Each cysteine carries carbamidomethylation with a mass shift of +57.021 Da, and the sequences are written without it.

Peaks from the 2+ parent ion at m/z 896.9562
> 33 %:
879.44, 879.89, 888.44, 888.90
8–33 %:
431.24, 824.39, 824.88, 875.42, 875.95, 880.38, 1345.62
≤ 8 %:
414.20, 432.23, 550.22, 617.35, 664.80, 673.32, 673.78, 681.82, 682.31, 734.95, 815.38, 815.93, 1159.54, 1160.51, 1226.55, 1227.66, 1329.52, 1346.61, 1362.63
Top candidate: (carb)-RTHEPIRNEADNGLK
Probability: 0.25
Fragment annotation:
431.24  y4
432.23  y4 isotope
550.22  b4-NH3
617.35  y6
681.82  b11++
824.39  b14++
888.90  p-NH3++
1159.54  b9-NH3
1160.51  b9-NH3 isotope
1226.55  y11
1227.66  y11 isotope
1345.62  b11-NH3
1346.61  b11-NH3 isotope
1362.63  b11

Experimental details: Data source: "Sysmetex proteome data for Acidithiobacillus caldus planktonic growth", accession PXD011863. This one is from Acidithiobacillus caldus. Digestion protease: trypsin. Measurements were performed with LTQ Orbitrap Elite as the instrument. Fragment tolerance: 0.5 m/z.